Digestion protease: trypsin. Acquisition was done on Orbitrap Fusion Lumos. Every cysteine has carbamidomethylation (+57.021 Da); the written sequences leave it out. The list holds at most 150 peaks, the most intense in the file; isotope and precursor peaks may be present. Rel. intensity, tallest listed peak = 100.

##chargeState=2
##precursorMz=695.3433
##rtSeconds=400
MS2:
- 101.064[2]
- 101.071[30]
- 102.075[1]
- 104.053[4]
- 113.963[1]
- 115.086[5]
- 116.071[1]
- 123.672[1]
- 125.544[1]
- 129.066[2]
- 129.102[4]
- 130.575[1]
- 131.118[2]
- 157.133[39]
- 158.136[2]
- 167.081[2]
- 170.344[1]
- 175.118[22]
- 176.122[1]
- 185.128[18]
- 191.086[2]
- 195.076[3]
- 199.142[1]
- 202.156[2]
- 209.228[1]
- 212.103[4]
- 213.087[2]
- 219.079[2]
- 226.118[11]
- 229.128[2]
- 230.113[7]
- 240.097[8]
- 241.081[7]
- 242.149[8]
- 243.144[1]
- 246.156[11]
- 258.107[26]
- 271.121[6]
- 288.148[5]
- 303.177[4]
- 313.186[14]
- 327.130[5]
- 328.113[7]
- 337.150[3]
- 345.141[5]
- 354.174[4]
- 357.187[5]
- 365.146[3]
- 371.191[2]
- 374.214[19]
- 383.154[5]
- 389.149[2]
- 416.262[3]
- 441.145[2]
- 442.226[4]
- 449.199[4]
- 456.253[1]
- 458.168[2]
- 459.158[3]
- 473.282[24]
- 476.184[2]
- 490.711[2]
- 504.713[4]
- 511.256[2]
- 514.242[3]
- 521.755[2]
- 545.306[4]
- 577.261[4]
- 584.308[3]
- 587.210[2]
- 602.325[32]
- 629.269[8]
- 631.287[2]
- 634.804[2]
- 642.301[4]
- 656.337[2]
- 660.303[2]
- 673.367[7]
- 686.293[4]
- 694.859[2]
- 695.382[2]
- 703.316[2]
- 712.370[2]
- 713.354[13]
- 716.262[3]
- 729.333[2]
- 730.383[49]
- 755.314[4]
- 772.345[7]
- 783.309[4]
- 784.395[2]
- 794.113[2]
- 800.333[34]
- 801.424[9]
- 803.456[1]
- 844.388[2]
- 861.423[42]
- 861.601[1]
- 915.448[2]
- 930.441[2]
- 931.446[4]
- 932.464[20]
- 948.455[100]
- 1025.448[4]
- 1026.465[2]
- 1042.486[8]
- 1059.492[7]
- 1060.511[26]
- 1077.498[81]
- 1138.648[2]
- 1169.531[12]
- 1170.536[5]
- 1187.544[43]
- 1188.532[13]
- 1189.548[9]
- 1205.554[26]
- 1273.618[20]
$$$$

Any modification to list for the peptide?
No reportable modification.

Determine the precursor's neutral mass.
1388.672 Da, the result of (m/z minus 1.00728) times 2.

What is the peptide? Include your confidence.
1) ALQESMQEVQAR (confidence 0.99)

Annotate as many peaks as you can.
101.07 = imm. Q, 102.08 = imm. Q isotope, 104.05 = imm. M, 157.13 = a2, 158.14 = a2 isotope, 175.12 = y1, 176.12 = y1 isotope, 185.13 = b2, 191.09 = internal SM-CO, 219.08 = internal SM, 229.13 = y2-NH3, 230.11 = internal QE-CO, 240.10 = internal QE-H2O, 242.15 = internal LQ, 246.16 = y2, 258.11 = internal QE, 313.19 = b3, 327.13 = internal QES-H2O, 345.14 = internal QES, 357.19 = y3-NH3, 371.19 = internal LQE, 374.21 = y3, 389.15 = internal MQE, 442.23 = b4, 456.25 = y4-NH3, 473.28 = y4, 511.26 = b5-H2O, 584.31 = y5-H2O, 602.33 = y5, 660.30 = b6, 712.37 = y6-H2O, 713.35 = y6-NH3, 730.38 = y6, 844.39 = y7-NH3, 861.42 = y7, 930.44 = y8-H2O, 948.46 = y8, 1059.49 = y9-H2O, 1077.50 = y9, 1187.54 = y10-H2O, 1188.53 = y10-NH3, 1205.55 = y10

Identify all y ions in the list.
y1, y2, y3, y4, y5, y6, y7, y8, y9 and y10.

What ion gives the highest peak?
You are looking at y8 at m/z 948.455, which corresponds to the last 8 residues (SMQEVQAR), charge 1+.